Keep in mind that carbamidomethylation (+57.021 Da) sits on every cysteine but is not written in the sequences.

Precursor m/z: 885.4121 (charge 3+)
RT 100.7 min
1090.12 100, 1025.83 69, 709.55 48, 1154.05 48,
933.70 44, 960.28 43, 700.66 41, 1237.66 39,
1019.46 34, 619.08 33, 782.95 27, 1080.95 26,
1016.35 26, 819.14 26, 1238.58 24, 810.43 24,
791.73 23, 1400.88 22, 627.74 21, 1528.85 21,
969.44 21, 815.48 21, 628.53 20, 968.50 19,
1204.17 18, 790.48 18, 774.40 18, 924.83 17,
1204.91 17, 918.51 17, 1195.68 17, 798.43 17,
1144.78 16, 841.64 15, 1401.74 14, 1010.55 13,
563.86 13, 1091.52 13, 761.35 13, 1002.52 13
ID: QLTKDNDPDVQYFATQALEQTND
Probability correct: 99%
PTMs: none; Chemical formula: C113H172N30O44; Monoisotopic mass: 2653.2144 Da; Precursor mass error: +0.0 ppm; Explained intensity: 48%; Backbone bonds with an ion: 10 of 22; Source protein: Protein phosphatase PP2A regulatory subunit A (paa1, Q9UT08); Residues: 568-590; Organism: Schizosaccharomyces pombe; Residues the ladder does not order: Q1-D7, P8-V10, L18-T21, N22-D23
Annotation:
1090.12 100 ?, 1025.83 69 ?, 709.55 48 b12++, 1154.05 48 ?,
933.70 44 ?, 960.28 43 ?, 700.66 41 b6 or b12-H2O++, 1237.66 39 y11,
1019.46 34 y9, 619.08 33 b11-H2O++, 782.95 27 b13++, 1080.95 26 ?,
1016.35 26 b18-H2O++, 819.14 26 ?, 1238.58 24 y11 13C, 810.43 24 ?,
791.73 23 ?, 1400.88 22 y12, 627.74 21 b11++, 1528.85 21 y13,
969.44 21 ?, 815.48 21 b7, 628.53 20 ?, 968.50 19 b17++,
1204.17 18 b21++, 790.48 18 y7, 774.40 18 ?, 924.83 17 ?,
1204.91 17 ?, 918.51 17 y8, 1195.68 17 ?, 798.43 17 b7-NH3,
1144.78 16 b20-H2O++, 841.64 15 ?, 1401.74 14 y12 13C, 1010.55 13 b9-NH3,
563.86 13 b10++, 1091.52 13 ?, 761.35 13 ?, 1002.52 13 y9-NH3

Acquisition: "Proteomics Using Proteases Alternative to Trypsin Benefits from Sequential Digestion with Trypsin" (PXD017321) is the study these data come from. The sample originates from Schizosaccharomyces pombe OY26. Data were collected with CID fragmentation on LTQ Orbitrap Elite. Fragment masses are of low resolution, good to about 0.5 m/z.